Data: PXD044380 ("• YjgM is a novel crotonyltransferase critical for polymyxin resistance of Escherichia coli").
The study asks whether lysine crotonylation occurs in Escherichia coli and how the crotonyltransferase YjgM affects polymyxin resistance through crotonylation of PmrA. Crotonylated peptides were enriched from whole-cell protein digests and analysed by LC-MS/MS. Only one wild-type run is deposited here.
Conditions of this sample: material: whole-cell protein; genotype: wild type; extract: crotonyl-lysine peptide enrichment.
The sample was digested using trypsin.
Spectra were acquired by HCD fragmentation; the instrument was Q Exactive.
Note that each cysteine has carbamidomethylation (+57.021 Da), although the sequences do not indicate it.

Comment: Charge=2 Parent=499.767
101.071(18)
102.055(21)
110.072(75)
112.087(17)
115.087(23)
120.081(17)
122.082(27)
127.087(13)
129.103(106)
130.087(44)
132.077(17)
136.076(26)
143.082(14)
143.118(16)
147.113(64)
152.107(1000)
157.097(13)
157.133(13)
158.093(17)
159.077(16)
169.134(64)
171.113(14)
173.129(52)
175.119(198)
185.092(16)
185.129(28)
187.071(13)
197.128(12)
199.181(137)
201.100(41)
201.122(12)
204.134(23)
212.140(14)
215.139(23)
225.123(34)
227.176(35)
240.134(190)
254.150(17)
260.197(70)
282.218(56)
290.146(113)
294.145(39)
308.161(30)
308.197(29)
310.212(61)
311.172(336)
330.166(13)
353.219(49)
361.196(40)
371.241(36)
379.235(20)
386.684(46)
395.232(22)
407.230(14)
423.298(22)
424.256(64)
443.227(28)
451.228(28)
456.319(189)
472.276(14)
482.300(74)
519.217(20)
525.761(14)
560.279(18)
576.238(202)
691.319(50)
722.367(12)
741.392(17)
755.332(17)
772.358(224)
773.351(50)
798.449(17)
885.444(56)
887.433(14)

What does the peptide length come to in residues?
Number of residues: 8.

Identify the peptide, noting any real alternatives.
ILK(+68.03)GNDDR
Confidence in the match: confident

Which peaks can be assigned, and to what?
772.36 y6, 576.24 y5, 175.12 y1, 199.18 a2, 290.15 y2, 885.44 y7, 386.68 y6 2+, 227.18 b2, 443.23 y7 2+, 423.30 b3, 519.22 y4, 112.09 immonium R-NH3, 158.09 y1-NH3, 755.33 y6-NH3